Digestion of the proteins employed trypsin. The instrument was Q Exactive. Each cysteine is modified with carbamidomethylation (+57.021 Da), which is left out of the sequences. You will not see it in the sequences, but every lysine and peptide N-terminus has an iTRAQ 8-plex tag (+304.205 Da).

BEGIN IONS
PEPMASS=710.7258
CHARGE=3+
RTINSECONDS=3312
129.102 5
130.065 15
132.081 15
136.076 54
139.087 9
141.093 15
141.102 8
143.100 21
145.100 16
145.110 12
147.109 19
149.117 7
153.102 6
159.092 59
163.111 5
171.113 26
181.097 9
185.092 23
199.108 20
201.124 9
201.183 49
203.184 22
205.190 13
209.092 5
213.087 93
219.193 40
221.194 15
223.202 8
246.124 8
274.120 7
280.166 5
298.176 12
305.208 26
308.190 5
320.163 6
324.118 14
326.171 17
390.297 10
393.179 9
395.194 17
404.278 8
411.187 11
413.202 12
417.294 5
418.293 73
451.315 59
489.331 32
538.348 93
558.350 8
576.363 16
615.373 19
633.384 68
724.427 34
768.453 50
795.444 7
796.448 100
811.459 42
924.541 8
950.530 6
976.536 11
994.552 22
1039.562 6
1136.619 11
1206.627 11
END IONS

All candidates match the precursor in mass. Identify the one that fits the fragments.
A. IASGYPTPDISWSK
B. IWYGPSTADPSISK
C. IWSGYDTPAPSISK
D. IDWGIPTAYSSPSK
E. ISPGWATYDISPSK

Option A, IASGYPTPDISWSK. Matched fragment ions of the b and y series: 14 for A, 4 for B, 3 for C, 3 for D and 4 for E.

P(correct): 99%
Labelled peaks:
mz,ion
136.076,Y immonium
159.092,W immonium
171.113,int(PT-CO)
181.097,int(PT-H2O)
185.092,int(PD-CO)
199.108,int(PT)
201.124,int(IS)
213.087,int(PD)
246.124,int(SW-CO)
274.120,int(SW)
305.208,whole tag
326.171,int(PDI)
390.297,a1
411.187,int(PTPD)
413.202,int(PDIS)
418.293,b1
451.315,y1
489.331,b2
538.348,y2
558.350,b3-H2O
576.363,b3
615.373,b4-H2O
633.384,b4
724.427,y3
768.453,a5
796.448,b5
811.459,y4
924.541,y5
976.536,b7-H2O
994.552,b7
1039.562,y6
1136.619,y7
1206.627,b9